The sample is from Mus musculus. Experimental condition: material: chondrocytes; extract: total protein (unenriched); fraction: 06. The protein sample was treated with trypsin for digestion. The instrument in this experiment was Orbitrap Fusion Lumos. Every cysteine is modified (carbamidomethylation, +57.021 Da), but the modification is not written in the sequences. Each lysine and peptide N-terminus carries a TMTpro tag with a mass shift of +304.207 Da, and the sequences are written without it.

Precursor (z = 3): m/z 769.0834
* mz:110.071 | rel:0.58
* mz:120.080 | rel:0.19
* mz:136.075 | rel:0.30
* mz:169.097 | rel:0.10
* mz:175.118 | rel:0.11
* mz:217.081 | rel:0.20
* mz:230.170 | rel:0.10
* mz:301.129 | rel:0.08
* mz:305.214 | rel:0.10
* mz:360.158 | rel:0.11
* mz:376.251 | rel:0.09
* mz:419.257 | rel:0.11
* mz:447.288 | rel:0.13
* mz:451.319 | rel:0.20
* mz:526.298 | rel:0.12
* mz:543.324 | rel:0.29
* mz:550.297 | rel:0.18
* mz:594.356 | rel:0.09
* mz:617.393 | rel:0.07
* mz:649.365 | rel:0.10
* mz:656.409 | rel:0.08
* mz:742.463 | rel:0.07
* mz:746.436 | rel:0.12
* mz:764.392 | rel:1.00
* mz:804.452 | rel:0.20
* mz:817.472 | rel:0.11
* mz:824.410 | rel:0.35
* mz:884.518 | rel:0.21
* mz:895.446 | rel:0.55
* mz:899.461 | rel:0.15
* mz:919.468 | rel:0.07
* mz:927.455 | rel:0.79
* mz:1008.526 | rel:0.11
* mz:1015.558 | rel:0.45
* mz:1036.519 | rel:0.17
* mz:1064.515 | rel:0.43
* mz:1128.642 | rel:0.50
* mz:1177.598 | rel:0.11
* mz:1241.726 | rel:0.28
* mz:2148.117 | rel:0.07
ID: NMVDYHLIMDLIPAISR
How sure: 0.99
Formula: C97[13C]7H170N24[15N]2O28S2 | Mass error: -0.5 ppm | Intensity explained: 70% | Cleavages seen: 12 of 16 | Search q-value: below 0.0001 | Protein match: RNA cytidine acetyltransferase (Nat10, Q8K224) | Stretches of unproven order: D10-L11, P13-S16
What each peak is:
* 110.071 = Imm-H
* 136.075 = Imm-Y
* 169.097 = int. PA
* 175.118 = y1
* 301.129 = int. YH
* 305.214 = cleaved tag
* 360.158 = int. IMD
* 419.257 = b1
* 526.298 = y5-NH3
* 543.324 = y5
* 550.297 = b2
* 649.365 = b3
* 656.409 = y6
* 764.392 = b4
* 884.518 = y8
* 899.461 = a5
* 927.455 = b5
* 1015.558 = y9
* 1036.519 = a6
* 1064.515 = b6
* 1128.642 = y10
* 1177.598 = b7
* 1241.726 = y11